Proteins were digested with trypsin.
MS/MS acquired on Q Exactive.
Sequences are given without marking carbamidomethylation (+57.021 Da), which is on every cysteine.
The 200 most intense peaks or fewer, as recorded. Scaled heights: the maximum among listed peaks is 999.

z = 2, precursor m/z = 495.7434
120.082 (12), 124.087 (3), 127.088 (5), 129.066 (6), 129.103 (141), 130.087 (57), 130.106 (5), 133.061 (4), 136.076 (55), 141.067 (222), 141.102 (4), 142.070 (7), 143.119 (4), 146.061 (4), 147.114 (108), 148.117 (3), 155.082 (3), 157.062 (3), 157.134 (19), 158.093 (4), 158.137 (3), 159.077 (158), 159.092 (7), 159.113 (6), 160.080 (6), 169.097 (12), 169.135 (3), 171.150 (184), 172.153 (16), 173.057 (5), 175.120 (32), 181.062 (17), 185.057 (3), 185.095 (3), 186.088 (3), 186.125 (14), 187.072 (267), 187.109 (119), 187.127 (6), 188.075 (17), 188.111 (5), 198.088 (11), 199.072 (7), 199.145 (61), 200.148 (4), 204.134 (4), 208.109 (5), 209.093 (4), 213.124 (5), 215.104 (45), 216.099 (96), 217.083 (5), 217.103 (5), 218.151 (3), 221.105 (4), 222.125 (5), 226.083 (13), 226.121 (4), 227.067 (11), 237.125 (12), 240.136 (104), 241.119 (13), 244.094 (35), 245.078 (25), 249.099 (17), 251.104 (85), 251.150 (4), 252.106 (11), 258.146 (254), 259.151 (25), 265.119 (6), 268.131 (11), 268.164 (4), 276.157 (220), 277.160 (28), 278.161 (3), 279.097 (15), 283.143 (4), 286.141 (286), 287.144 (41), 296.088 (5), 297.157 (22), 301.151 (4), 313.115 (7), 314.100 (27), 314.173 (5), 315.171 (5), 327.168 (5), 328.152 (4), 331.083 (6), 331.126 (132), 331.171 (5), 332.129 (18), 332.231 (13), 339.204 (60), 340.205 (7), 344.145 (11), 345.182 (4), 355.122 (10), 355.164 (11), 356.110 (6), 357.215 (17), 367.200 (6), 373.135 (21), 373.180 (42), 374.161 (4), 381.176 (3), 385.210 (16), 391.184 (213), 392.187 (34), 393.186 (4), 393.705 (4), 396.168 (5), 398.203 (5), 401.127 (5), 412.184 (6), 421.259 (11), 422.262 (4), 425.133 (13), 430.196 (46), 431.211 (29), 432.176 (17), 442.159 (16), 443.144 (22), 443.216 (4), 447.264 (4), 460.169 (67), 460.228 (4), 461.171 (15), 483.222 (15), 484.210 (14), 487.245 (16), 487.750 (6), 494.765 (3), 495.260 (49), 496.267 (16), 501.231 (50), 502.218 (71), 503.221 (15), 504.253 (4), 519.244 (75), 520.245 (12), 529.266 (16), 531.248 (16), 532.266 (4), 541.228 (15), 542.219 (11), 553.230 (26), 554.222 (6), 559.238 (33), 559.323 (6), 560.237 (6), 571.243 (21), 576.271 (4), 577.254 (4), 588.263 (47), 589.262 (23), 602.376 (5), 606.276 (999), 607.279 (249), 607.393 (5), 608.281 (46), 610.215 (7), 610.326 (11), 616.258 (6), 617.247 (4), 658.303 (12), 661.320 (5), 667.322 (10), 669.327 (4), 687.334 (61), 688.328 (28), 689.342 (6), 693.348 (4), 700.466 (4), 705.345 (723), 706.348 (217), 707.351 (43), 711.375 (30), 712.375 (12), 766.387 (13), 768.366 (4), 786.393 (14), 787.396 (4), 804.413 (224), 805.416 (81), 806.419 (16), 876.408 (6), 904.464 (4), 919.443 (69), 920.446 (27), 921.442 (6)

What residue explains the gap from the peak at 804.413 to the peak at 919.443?
A difference of 115.030 is observed; it matches aspartate (D), residue mass 115.027.

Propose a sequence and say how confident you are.
#1 ADVVSQDEK (0.99)

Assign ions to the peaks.
147.114 → y1
276.157 → y2
391.184 → y3
519.244 → y4
606.276 → y5
705.345 → y6
804.413 → y7
919.443 → y8
460.228 → y8²⁺
187.072 → b2
286.141 → b3
385.210 → b4
129.103 → y1-H2O
130.087 → y1-NH3
374.161 → y3-NH3
501.231 → y4-H2O
502.218 → y4-NH3
588.263 → y5-H2O
687.334 → y6-H2O
393.705 → y7-H2O²⁺
268.131 → b3-H2O
367.200 → b4-H2O
159.077 → a2
258.146 → a3
357.215 → a4
159.113 → int(VS-CO)
169.097 → int(VS-H2O)
171.150 → int(VV-CO)
187.109 → int(VS)
198.088 → int(SQ-H2O)
199.145 → int(VV)
215.104 → int(DV)
216.099 → int(SQ)
217.083 → int(DE-CO)
227.067 → int(DE-H2O)
244.094 → int(QD)
245.078 → int(DE)
313.115 → int(SQD-H2O)
314.173 → int(DVV)
331.126 → int(SQD)
373.135 → int(QDE)
430.196 → int(VSQD)
460.169 → int(SQDE)
130.106 → y1-H2O 13C
148.117 → y1 13C
160.080 → a2 13C
172.153 → int(VV-CO) 13C
188.075 → b2 13C
188.111 → int(VS) 13C
200.148 → int(VV) 13C
217.103 → int(SQ) 13C
259.151 → a3 13C
277.160 → y2 13C
278.161 → y2 13C2
287.144 → b3 13C
332.129 → int(SQD) 13C
392.187 → y3 13C
461.171 → int(SQDE) 13C
503.221 → y4-NH3 13C
520.245 → y4 13C
589.262 → y5-H2O 13C
607.279 → y5 13C
608.281 → y5 13C2
706.348 → y6 13C
707.351 → y6 13C2
805.416 → y7 13C
806.419 → y7 13C2
920.446 → y8 13C
921.442 → y8 13C2

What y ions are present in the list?
y1, y2, y3, y4, y5, y6, y7 and y8.

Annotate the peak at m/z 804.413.
m/z: 804.413 | Ion: y7 | Description: the last 7 residues (VVSQDEK), charge 1+